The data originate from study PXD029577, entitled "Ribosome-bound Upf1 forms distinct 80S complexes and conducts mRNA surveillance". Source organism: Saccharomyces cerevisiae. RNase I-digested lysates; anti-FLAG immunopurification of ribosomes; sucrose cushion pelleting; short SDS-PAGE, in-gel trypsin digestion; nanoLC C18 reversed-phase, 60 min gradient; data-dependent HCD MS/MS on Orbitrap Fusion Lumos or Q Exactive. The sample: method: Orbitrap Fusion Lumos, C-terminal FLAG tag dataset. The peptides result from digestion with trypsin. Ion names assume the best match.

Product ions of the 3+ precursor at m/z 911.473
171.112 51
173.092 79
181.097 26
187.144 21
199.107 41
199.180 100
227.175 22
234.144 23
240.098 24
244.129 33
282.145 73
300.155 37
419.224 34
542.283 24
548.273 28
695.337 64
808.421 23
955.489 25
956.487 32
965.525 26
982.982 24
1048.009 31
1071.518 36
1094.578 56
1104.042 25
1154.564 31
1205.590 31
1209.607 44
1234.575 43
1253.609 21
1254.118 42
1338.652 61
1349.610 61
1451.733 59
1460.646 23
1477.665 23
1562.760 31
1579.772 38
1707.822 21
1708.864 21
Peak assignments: 965.525 y8 | 1094.578 y9 | 1209.607 y10 | 1338.652 y11 | 1451.733 y12 | 1579.772 y13 | 982.982 y16++ | 1104.042 y18++ | 1154.564 y19++ | 1253.609 y21++ | 227.175 b2 | 1562.760 y13-NH3 | 199.180 a2 | 282.145 int(PTT-H2O) | 300.155 int(PTT) | 542.283 int(PTTLE) | 1254.118 y21++ isotope
Call: IIPTTLEEQQQLEDESSRLEFVK (confidence 99%)
Monoisotopic mass: 2731.3916 Da | Bond coverage: 10 of 22 | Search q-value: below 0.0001 | Source protein: Nucleoporin NUP188 (NUP188, P52593)
Likely interfering peptide: TAATQDYDFIFENASK (2+, m/z 910.92): 173.092 b2 | 234.144 y2 | 244.129 b3 | 419.224 y4 | 695.337 y6 | 808.421 y7 | 955.489 y8